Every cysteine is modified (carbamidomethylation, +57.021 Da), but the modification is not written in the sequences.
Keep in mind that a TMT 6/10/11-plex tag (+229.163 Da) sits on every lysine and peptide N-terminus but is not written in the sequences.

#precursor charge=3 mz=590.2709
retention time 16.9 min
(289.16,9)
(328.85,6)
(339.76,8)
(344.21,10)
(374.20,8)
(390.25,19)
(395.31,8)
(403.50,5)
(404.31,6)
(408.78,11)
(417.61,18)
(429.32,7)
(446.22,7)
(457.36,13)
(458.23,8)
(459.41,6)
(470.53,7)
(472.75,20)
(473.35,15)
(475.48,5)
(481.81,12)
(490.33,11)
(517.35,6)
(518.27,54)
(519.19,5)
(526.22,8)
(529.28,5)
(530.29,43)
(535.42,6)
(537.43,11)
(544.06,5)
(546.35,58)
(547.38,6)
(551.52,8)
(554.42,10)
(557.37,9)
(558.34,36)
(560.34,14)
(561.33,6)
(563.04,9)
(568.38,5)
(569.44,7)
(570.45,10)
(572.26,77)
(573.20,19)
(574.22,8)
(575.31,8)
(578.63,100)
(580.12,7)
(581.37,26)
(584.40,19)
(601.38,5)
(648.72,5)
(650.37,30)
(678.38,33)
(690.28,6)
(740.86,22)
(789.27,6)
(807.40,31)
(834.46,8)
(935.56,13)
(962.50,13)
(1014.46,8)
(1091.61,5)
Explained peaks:
- 289.16: y2
- 390.25: y3
- 518.27: y4
- 678.38: y5
- 339.76: y5^2
- 807.40: y6
- 404.31: y6^2
- 935.56: y7
- 560.34: y9^2
- 490.33: b2
- 650.37: b3
- 834.46: b5
- 962.50: b6
- 481.81: b6^2
- 1091.61: b7
- 546.35: b7^2
- 690.28: b9^2
- 740.86: b10^2
- 395.31: y6-H2O^2
- 551.52: y9-H2O^2
- 472.75: b6-H2O^2
- 537.43: b7-H2O^2
- 584.40: precursor-H2O^3
- 519.19: y4 13C
Peptide call: IM[+15.9949]CPSQECQTNR (confidence 99%)
PTMs: oxidation on M2; Matched intensity: 43%; Bond coverage: 8 of 11; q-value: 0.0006; Protein match: DNA replication licensing factor MCM7 (MCM7, P33993); Protein positions: 204-215; Species: Homo sapiens; Neutral mass: 1767.791 Da; Peptide ends: one end was not made by the enzyme

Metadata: The analysed material came from Homo sapiens. The sample: run type: fraction series; strain: Jurkat; material: cells; health: T-cell acute lymphoblastic leukemia cell line; time: 4 hours; tmt channels: vehicle (DMSO) x3, ALV1 1 µM, ALV2 1 µM; fraction: 8. Enzyme used for proteolysis: trypsin. Recorded with CID fragmentation (instrument: Orbitrap Fusion Lumos). Low-resolution MS/MS; allow 0.5 m/z on fragment masses.